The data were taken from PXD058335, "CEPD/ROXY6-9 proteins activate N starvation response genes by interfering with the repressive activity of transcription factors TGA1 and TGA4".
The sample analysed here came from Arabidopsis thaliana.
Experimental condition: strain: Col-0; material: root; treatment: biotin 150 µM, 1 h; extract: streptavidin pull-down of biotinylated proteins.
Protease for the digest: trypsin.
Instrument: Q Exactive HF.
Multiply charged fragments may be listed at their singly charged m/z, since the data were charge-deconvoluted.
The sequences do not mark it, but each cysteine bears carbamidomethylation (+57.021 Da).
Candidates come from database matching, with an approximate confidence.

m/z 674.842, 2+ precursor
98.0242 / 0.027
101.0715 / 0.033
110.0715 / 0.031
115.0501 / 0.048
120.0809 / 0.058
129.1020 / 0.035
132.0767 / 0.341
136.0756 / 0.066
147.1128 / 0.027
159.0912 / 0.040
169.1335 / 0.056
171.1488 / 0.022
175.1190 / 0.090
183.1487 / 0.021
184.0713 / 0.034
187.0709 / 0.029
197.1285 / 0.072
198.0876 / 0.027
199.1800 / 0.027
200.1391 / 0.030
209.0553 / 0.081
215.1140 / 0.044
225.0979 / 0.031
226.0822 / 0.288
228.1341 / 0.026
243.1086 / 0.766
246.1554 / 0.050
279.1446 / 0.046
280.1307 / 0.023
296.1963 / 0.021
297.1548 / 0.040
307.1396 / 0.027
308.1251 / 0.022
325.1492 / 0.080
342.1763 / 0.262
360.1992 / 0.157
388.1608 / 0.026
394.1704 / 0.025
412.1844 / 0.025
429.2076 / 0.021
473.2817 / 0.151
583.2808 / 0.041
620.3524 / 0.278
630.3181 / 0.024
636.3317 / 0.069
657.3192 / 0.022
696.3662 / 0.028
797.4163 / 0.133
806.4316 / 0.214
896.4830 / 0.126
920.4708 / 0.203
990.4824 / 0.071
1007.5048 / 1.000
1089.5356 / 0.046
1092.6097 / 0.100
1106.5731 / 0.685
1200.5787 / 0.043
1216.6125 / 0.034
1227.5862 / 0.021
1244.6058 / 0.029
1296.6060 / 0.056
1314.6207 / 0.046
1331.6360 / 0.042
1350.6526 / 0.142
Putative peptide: NQVSNWFINAR
Confidence: high
Not ruled out: n/a
Modified residues: none
Theoretical neutral mass: 1347.6684 Da
Intensity explained: 69%
Cleavages seen: 9 of 10
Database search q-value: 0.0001
Precursor neutral mass: 1347.669 Da
Matched peaks:
98.0242 / 0.027 ?
101.0715 / 0.033 immonium Q
110.0715 / 0.031 ?
115.0501 / 0.048 ?
120.0809 / 0.058 immonium F
129.1020 / 0.035 ?
132.0767 / 0.341 ?
136.0756 / 0.066 ?
147.1128 / 0.027 ?
159.0912 / 0.040 immonium W
169.1335 / 0.056 ?
171.1488 / 0.022 ?
175.1190 / 0.090 y1
183.1487 / 0.021 ?
184.0713 / 0.034 ?
187.0709 / 0.029 ?
197.1285 / 0.072 ?
198.0876 / 0.027 ?
199.1800 / 0.027 ?
200.1391 / 0.030 int(QV-CO)
209.0553 / 0.081 ?
215.1140 / 0.044 a2
225.0979 / 0.031 b2-H2O
226.0822 / 0.288 b2-NH3
228.1341 / 0.026 int(QV)
243.1086 / 0.766 b2
246.1554 / 0.050 y2
279.1446 / 0.046 ?
280.1307 / 0.023 ?
296.1963 / 0.021 ?
297.1548 / 0.040 ?
307.1396 / 0.027 ?
308.1251 / 0.022 ?
325.1492 / 0.080 b3-NH3
342.1763 / 0.262 b3
360.1992 / 0.157 y3
388.1608 / 0.026 int(SNW)
394.1704 / 0.025 ?
412.1844 / 0.025 b4-NH3
429.2076 / 0.021 b4
473.2817 / 0.151 y4
583.2808 / 0.041 ?
620.3524 / 0.278 y5
630.3181 / 0.024 ?
636.3317 / 0.069 ?
657.3192 / 0.022 ?
696.3662 / 0.028 ?
797.4163 / 0.133 ?
806.4316 / 0.214 y6
896.4830 / 0.126 ?
920.4708 / 0.203 y7
990.4824 / 0.071 y8-NH3
1007.5048 / 1.000 y8
1089.5356 / 0.046 y9-NH3
1092.6097 / 0.100 ?
1106.5731 / 0.685 y9
1200.5787 / 0.043 ?
1216.6125 / 0.034 y10-H2O
1227.5862 / 0.021 ?
1244.6058 / 0.029 ?
1296.6060 / 0.056 ?
1314.6207 / 0.046 ?
1331.6360 / 0.042 ?
1350.6526 / 0.142 ?